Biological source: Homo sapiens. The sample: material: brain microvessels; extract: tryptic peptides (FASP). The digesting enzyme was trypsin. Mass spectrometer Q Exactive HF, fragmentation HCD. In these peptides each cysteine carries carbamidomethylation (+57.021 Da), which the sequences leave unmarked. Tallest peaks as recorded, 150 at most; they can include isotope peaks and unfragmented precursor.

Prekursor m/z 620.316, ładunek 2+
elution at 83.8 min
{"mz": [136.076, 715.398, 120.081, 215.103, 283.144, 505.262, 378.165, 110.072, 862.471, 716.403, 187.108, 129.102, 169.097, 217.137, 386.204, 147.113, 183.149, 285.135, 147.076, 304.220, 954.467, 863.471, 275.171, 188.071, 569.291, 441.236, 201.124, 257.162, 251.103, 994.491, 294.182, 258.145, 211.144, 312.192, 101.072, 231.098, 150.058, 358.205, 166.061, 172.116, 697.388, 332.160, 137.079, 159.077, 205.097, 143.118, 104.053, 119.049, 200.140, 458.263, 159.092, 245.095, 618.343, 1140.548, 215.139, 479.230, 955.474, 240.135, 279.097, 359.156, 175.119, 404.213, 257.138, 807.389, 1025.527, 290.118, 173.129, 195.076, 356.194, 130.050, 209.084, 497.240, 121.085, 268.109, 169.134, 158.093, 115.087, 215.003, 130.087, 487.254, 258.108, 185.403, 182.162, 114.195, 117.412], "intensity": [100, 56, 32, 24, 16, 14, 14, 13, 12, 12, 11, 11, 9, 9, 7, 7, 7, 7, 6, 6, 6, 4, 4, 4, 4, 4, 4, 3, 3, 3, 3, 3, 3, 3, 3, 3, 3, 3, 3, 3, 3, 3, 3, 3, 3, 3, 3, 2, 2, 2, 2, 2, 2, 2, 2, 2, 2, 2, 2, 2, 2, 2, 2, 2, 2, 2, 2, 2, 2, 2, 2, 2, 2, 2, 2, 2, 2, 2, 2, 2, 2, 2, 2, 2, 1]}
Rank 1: VDYFPLTEQK
Assignment confidence: 0.99
Also possible: nothing close
Mods: none
Formula: C58H86N12O18
Theoretical neutral mass: 1238.6183 Da
Bond coverage: 9 of 9
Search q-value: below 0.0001
Source protein: Contactin-associated protein 1 (CNTNAP1, P78357)
Position in protein: 1159-1168
Measured neutral mass: 1238.617 Da
Residues whose order the peaks leave open: none
Identified fragments: immonium Q (101.07), immonium F (120.08), immonium F iso1 (121.09), y1-H2O (129.10), y1-NH3 (130.09), immonium Y (136.08), immonium Y iso1 (137.08), y1 (147.11), internal-PL-CO (183.15), a2 (187.11), internal-PL (211.14), b2 (215.10), internal-LT (215.14), internal-TE (231.10), internal-DY-CO (251.10), y2-H2O (257.16), internal-EQ (258.11), y2-NH3 (258.15), y2 (275.17), internal-DY (279.10), internal-PLT-H2O (294.18), internal-PLT (312.19), y6²⁺ (358.21), internal-TEQ (359.16), b3 (378.17), y3-H2O (386.20), y3 (404.21), internal-PLTE (441.24), y4-H2O (487.25), y4 (505.26), internal-PLTEQ (569.29), y5 (618.34), y6-H2O (697.39), y6 (715.40), y6 iso1 (716.40), y7 (862.47), y7 iso1 (863.47), y8 (1025.53), y9 (1140.55)